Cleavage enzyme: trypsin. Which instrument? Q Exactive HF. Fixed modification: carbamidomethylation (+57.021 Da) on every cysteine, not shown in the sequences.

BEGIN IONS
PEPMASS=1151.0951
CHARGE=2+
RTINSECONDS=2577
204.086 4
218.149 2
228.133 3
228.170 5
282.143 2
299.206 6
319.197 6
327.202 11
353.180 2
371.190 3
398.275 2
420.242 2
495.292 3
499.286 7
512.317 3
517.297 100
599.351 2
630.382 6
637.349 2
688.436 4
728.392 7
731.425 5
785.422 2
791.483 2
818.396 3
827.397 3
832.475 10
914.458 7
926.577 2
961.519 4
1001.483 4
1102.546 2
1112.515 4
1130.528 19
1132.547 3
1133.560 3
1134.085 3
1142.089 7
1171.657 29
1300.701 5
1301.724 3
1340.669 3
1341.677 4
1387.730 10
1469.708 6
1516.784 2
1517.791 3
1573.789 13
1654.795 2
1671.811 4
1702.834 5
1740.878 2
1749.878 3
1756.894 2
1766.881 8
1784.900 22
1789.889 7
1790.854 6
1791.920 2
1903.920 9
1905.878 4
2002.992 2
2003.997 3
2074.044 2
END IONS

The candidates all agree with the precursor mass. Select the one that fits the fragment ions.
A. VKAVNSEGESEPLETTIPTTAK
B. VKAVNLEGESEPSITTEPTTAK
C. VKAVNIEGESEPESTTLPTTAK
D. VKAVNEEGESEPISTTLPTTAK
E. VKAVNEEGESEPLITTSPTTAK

A, namely VKAVNSEGESEPLETTIPTTAK.

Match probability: 99%
Peak identities: y2 218.149, y3 319.197, y4 420.242, y5 517.297, y6 630.382, y7 731.425, y8 832.475, y9 961.519, y11 1171.657, y12 1300.701, y13 1387.730, y14 1516.784, y15 1573.789, y16 1702.834, y17 1789.889, y18 1903.920, y19 2002.992, y20 2074.044, b2 228.170, b3 299.206, b4 398.275, b5 512.317, b6 599.351, b7 728.392, b8 785.422, b9 914.458, b10 1001.483, b11 1130.528, b13 1340.669, b14 1469.708, b16 1671.811, b17 1784.900, y5-H2O 499.286, b5-NH3 495.292, b11-H2O 1112.515, b16-NH3 1654.795, b16-H2O²⁺ 827.397, b17-H2O 1766.881, a17 1756.894, parent-H2O²⁺ 1142.089, internal PTTA 371.190, b13+i 1341.677, y14+i 1517.791, y19+i 2003.997